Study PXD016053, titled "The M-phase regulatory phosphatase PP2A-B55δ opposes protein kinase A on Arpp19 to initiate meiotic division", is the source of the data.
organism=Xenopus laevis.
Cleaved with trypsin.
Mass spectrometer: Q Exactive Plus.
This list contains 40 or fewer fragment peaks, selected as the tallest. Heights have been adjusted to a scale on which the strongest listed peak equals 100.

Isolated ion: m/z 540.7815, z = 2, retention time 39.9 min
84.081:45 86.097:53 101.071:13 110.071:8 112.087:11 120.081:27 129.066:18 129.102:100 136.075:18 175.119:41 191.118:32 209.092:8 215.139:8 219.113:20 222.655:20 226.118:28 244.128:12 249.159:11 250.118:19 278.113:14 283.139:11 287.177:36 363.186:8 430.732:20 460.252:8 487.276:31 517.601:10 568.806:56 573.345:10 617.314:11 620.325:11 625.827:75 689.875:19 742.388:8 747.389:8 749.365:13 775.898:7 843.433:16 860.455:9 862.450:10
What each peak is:
- 84.081: imm(K-NH3)
- 86.097: imm(L/I)
- 120.081: imm(F)
- 129.102: y1-H2O
- 191.118: a2
- 219.113: b2
- 363.186: y3
- 620.325: y6
- 749.365: y7
- 862.450: y8
Peptide call: AFLEASVSEK (0.90)
Mods: none
Elemental formula: C48H77N11O17
Bond coverage: 4 of 9
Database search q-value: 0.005
Neutral mass: 1079.548 Da
Order not shown by the fragments: A1-F2, A5-V7, S8-K10